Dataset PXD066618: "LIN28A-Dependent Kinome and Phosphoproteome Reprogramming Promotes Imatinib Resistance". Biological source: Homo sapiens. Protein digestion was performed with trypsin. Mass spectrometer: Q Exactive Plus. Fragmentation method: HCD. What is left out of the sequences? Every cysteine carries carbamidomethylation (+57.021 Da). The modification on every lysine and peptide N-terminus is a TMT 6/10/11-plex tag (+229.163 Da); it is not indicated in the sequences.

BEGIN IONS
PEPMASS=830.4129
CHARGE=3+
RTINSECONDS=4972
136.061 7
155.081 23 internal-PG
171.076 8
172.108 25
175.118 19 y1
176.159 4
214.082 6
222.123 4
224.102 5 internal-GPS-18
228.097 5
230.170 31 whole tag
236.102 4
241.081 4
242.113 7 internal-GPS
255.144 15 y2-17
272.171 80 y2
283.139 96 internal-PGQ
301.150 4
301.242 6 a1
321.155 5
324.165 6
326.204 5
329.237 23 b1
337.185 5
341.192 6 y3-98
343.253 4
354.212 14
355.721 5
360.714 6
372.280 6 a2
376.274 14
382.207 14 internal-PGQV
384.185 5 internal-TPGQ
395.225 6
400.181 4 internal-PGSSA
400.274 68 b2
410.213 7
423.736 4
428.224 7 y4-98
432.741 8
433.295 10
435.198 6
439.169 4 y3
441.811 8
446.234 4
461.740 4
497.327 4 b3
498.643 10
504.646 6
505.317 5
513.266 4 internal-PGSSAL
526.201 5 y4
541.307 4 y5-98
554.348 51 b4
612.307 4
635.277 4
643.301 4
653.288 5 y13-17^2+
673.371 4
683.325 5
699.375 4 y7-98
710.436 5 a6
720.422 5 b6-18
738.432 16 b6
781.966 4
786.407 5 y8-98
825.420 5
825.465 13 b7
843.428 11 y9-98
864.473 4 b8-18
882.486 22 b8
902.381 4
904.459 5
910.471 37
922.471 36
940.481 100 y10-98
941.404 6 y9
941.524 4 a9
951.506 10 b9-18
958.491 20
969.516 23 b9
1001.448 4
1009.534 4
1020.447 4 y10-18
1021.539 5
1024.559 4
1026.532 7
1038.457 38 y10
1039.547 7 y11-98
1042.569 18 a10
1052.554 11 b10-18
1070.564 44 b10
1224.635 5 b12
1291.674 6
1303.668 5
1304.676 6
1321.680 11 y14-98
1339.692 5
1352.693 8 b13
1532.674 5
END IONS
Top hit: VAPGPSSGSTPGQVPGSSALSS[+79.9663]PR
Probability: 98%
Theoretical neutral mass: 2488.2162 Da
Error: +0.3 ppm
Cleavages seen: 17 of 23
Measured neutral mass: 2488.217 Da
Order taken from the database: P5-S6, P11-G12, G16-L20